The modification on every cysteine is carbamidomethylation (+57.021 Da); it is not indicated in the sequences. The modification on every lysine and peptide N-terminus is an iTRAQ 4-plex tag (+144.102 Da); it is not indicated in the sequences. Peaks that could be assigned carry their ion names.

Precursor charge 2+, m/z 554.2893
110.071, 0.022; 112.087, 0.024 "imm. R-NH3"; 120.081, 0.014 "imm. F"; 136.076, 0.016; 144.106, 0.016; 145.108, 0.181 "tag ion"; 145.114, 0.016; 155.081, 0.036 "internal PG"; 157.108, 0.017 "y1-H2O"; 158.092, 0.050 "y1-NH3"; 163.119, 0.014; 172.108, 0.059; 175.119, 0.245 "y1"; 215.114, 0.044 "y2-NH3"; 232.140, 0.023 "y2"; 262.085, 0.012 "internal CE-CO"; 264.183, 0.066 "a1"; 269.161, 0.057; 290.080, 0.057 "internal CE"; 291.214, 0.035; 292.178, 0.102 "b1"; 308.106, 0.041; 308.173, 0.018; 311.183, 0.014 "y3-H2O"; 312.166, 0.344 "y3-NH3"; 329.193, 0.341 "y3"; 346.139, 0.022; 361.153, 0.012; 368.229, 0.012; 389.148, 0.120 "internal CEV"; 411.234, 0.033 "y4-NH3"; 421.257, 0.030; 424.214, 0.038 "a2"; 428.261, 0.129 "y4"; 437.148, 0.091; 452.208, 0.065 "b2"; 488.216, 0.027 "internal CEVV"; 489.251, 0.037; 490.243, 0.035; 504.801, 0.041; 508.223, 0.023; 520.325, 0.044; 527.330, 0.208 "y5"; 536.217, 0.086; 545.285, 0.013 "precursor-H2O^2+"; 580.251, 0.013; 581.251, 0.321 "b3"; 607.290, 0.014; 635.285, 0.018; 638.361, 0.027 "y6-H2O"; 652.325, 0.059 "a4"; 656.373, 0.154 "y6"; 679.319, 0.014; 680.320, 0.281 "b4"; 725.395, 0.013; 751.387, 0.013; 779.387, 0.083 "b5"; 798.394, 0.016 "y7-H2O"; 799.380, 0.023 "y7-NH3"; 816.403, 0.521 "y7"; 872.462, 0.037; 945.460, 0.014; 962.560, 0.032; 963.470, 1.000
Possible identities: {"FCEVVPGR": 0.99}
Mods: only the fixed ones
Chemical formula: C46[13C]3H78N13[15N]O13S
Calculated monoisotopic mass: 1106.5664 Da
Error: -2.2 ppm
Matched intensity: 66%
Bonds covered: 7 of 7
Protein: Inositol-3-phosphate synthase 1 (Isyna1, Q9JHU9)
Protein positions: 234-241
Protein's organism: Mus musculus
Observed mass: 1106.564 Da
Stretches of unproven order: none

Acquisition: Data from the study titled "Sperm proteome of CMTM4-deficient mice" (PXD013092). The specimen is from Mus musculus. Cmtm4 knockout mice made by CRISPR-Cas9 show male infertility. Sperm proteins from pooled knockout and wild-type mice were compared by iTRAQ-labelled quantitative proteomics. The sample: material: sperm; itraq mix: Cmtm4 knockout and wild type. The proteins had been digested by trypsin. Acquisition instrument: Q Exactive.